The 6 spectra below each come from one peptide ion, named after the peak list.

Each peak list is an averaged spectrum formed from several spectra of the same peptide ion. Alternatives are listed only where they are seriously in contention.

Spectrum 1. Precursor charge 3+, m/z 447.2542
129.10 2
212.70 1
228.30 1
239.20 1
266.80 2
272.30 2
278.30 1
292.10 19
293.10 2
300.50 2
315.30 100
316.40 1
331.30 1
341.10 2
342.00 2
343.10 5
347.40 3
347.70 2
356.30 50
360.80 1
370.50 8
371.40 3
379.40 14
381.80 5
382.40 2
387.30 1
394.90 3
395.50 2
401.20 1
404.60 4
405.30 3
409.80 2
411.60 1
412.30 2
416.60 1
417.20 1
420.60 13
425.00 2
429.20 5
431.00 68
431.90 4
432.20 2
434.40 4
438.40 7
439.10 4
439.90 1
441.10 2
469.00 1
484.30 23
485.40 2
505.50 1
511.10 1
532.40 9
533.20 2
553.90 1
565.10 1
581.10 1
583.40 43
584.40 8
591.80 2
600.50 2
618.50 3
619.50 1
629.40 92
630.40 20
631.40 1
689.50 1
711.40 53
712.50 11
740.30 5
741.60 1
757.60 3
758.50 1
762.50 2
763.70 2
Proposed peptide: RVDLVQPPYPR
ID confidence: 0.99
Mods: none | Formula: C61H98N18O16 | Residues whose order the peaks leave open: R1-L4, P8-Y9, P10-R11
Fragment annotation: 272.30 = y2 +PR; 532.40 = y4 +PY; 629.40 = y5 +P; 315.30 = y5++; 379.40 = y6++ +Q; 484.30 = b4; 292.10 = b5++ +V; 711.40 = b6 +Q; 356.30 = b6++; 583.40 = b5 or b10++; 630.40 = y5 13C; 712.50 = b6 13C

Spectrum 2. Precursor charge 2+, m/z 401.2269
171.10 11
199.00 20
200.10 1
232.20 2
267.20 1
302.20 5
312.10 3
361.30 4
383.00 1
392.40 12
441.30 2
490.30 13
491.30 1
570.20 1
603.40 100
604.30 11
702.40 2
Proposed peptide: VVLEEGR
ID confidence: 0.99
Mods: none | Formula: C34H60N10O12 | Residues whose order the peaks leave open: G6-R7
Fragment annotation: 232.20 = y2 +GR; 361.30 = y3 +E; 490.30 = y4 +E; 603.40 = y5 +L; 302.20 = y5++; 199.00 = b2 +VV; 312.10 = b3 +L; 441.30 = b4 +E; 171.10 = a2; 392.40 = prec-H2O++; 491.30 = y4 13C; 604.30 = y5 13C

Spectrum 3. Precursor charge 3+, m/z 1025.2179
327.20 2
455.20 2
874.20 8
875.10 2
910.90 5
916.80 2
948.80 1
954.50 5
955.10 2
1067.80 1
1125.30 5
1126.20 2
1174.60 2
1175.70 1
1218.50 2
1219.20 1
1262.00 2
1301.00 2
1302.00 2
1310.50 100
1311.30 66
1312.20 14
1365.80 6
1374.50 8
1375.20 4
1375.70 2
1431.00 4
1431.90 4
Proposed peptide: NVLQPSSVDSQTAMVLVNAIVFKGLWEK
ID confidence: 0.90
Mods: none | Formula: C139H225N35O41S | Residues whose order the peaks leave open: N1-V2, P5-S6, D9-A13, M14-K28
Fragment annotation: 874.20 = y15++; 1125.30 = y20++; 1174.60 = y21++ +V; 1218.50 = y22++ +S; 1310.50 = y24++ +PS; 1374.50 = y25++ +Q; 916.80 = y25+++; 1431.00 = y26++ +L; 954.50 = y26+++; 327.20 = b3 +NVL; 455.20 = b4 +Q

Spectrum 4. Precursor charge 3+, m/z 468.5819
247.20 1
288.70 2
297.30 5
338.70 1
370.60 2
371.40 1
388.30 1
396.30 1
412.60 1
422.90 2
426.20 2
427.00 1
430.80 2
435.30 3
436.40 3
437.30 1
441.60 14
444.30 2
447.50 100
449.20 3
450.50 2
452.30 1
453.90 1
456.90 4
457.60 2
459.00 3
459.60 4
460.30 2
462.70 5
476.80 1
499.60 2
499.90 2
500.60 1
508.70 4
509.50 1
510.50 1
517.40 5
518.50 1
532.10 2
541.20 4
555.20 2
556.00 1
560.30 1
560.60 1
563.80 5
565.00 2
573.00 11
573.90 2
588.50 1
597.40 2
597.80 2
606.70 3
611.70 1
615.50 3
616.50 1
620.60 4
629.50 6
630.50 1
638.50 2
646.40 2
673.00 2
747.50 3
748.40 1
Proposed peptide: RKPQM(+15.99)TEEQIK
ID confidence: 0.99
Mods: oxidation on M5 | Formula: C58H102N18O20S | Residues whose order the peaks leave open: R1-Q4, I10-K11
Fragment annotation: 517.40 = y4; 646.40 = y5 +E; 747.50 = y6 +T; 447.50 = y7++ +M(+15.99); 444.30 = b7++; 508.70 = b8++ +E; 573.00 = b9++ +Q; 518.50 = y4 13C; 748.40 = y6 13C

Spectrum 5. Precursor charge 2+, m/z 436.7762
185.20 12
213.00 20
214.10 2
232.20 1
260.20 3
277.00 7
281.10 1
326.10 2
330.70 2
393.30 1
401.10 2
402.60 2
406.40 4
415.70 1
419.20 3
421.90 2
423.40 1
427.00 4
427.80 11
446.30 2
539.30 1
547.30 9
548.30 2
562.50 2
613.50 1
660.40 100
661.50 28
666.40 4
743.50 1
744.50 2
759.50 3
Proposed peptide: IVLTGEIK
ID confidence: 0.99
Mods: none | Formula: C40H73N9O12 | Residues whose order the peaks leave open: G5-E6, I7-K8
Fragment annotation: 260.20 = y2 +IK; 446.30 = y4 +GE; 547.30 = y5 +T; 660.40 = y6 +L; 759.50 = y7 +V; 213.00 = b2 +IV; 326.10 = b3 +L; 185.20 = a2; 427.80 = prec-H2O++; 548.30 = y5 13C; 661.50 = y6 13C

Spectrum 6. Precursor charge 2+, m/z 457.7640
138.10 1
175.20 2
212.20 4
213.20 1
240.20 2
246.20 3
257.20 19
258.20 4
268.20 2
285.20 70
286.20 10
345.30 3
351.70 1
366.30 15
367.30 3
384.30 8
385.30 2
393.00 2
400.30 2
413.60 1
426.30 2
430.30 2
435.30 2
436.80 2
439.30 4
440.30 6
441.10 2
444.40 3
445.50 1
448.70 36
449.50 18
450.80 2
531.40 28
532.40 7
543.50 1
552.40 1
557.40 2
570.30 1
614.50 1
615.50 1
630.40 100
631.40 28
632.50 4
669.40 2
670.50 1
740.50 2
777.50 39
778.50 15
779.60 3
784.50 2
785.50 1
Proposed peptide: HFVSVVAR
ID confidence: 0.99
Mods: none | Formula: C42H67N13O10 | Residues whose order the peaks leave open: none
Fragment annotation: 175.20 = y1 +R; 246.20 = y2 +A; 345.30 = y3 +V; 444.40 = y4 +V; 531.40 = y5 +S; 630.40 = y6 +V; 777.50 = y7 +F; 285.20 = b2 +HF; 384.30 = b3 +V; 740.50 = b7; 268.20 = b2-NH3; 366.30 = b3-H2O; 257.20 = a2; 448.70 = prec-H2O++; 367.30 = b3-H2O 13C; 385.30 = b3 13C; 532.40 = y5 13C; 631.40 = y6 13C; 778.50 = y7 13C

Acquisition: Sampled organism(s): Gallus gallus. Fragmentation technique: CID. Fragments were measured at unit resolution, so match them within 0.5 m/z.